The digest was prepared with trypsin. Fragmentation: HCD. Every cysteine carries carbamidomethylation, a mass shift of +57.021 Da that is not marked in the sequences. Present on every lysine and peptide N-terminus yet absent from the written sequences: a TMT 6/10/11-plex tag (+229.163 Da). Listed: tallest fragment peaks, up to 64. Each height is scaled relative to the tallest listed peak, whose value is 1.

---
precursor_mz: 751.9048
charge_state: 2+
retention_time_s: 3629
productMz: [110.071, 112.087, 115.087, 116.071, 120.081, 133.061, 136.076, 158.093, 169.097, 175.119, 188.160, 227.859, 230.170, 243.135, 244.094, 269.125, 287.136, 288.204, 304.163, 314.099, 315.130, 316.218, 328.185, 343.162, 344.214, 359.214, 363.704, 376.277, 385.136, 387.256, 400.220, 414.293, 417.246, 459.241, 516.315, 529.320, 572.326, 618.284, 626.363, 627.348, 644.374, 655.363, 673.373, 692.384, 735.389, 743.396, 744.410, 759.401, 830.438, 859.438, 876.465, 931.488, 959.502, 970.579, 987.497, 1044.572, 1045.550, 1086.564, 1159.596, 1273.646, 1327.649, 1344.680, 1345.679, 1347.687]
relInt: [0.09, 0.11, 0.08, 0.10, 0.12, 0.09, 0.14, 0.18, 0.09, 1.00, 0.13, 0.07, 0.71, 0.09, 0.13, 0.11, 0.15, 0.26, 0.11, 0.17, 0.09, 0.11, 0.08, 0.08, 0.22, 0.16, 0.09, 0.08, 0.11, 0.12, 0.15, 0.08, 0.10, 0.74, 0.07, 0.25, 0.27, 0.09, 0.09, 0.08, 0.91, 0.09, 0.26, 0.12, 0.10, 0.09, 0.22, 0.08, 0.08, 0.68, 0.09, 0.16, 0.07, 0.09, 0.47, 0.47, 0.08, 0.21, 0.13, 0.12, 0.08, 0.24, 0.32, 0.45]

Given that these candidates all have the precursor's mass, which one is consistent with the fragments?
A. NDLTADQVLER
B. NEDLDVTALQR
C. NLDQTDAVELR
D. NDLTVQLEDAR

NDLTADQVLER, labeled A.

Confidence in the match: secure, 99%
Fragment ions: 175.119: y1, 644.374: y5, 459.241: b2, 230.170: whole tag, 859.438: b6, 1044.572: y9, 987.497: b7, 572.326: b3, 673.373: b4, 744.410: b5, 344.214: b1, 1086.564: b8, 158.093: y1-NH3, 931.488: y8, 400.220: y3-NH3, 287.136: y2-NH3, 244.094: internal DQ, 1159.596: y10, 304.163: y2, 316.218: a1, 112.087: imm R-NH3, 417.246: y3, 243.135: internal LE, 743.396: precursor-NH3 2+, 655.363: b4-H2O, 626.363: y5-H2O, 315.130: internal ADQ, 627.348: y5-NH3, 343.162: internal DQV, 830.438: y7, 759.401: y6, 516.315: y4, 959.502: a7